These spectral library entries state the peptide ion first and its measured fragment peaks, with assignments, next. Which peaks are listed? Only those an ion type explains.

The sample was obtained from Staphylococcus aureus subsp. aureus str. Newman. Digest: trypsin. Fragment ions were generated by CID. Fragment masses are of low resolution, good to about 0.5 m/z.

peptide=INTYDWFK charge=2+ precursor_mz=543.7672
534.87;100(p-H2O++)  859.44;27(y6)  758.42;8(y5)  973.60;6(y7)  228.08;5(b2)  595.23;4(y4)  841.53;4(y6-H2O)  480.32;3(y3)
421.21;3(y6-H2O++)  955.59;3(y7-H2O)  478.35;2(y7-H2O++)  211.07;2(b2-NH3)
Reliability: confident, 99%

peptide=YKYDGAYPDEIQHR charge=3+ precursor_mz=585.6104
732.58;100(y12++)  447.92;28(y7++)  894.56;19(y7)  651.05;14(y11++)  861.54;12(b7)  531.49;12(y13+++)  895.55;10(y7 13C)  553.49;10(y4)
570.46;9(b4)  529.50;9(y8++)  698.33;9(b6)  292.14;7(b2)  682.46;7(y5)  440.34;6(y3)  455.26;6(b3)  571.48;4(b4 13C)
862.53;4(b7 13C)  554.35;4(y4 13C)  312.27;4(y2)
Reliability: confident, 99%